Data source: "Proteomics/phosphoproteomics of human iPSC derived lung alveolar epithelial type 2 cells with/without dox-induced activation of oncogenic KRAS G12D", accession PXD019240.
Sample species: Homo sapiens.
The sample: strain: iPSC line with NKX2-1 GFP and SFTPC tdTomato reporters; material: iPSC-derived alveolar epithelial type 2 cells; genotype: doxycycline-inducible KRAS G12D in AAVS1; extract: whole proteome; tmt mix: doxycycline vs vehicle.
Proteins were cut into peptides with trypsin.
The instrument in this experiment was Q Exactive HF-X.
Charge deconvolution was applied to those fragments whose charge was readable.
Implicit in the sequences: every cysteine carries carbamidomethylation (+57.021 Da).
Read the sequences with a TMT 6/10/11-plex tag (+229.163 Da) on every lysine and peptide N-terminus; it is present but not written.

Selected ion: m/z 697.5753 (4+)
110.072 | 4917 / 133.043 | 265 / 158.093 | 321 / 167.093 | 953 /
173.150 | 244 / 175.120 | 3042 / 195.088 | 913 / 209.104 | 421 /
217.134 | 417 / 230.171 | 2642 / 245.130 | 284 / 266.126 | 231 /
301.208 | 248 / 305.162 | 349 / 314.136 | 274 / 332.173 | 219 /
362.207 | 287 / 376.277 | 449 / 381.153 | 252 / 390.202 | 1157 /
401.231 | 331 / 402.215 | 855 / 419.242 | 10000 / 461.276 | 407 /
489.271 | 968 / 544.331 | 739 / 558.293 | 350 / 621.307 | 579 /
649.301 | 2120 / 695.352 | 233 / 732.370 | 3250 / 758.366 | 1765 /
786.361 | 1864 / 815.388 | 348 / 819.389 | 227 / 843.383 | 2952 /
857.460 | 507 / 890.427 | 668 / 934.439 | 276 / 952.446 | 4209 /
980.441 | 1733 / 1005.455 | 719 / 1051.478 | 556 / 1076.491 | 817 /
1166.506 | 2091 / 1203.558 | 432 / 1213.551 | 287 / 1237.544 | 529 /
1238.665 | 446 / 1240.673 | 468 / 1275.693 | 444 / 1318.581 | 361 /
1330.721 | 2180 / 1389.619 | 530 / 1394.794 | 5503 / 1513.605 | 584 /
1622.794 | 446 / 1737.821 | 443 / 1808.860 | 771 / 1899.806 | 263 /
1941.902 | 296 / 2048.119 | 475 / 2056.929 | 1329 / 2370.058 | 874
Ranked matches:
#1 CVCHGHADACDAKDPTDPFR (almost certain, 99%)
Chemical formula: C110[13C]8H181N33[15N]2O37S3
Error: -0.3 ppm
Intensity explained: 71%
Peaks accounted for:
* 110.072 = immonium H
* 133.043 = immonium C(cam)
* 158.093 = y1-NH3
* 167.093 = internal-HG-CO
* 175.120 = y1
* 195.088 = internal-HG
* 209.104 = internal-HA
* 217.134 = internal-PF-CO
* 230.171 = intact tag
* 245.130 = internal-PF
* 266.126 = internal-GHA
* 305.162 = y2-NH3
* 314.136 = internal-DPT
* 362.207 = a1
* 381.153 = internal-GHAD
* 390.202 = b1
* 401.231 = y3-H2O
* 419.242 = y3
* 461.276 = a2
* 489.271 = b2
* 544.331 = internal-DAK
* 621.307 = a3
* 649.301 = b3
* 732.370 = y6
* 758.366 = a4
* 786.361 = b4
* 815.388 = a5
* 843.383 = b5
* 952.446 = a6
* 980.441 = b6
* 1051.478 = b7
* 1166.506 = b8
* 1237.544 = b9
* 1275.693 = y9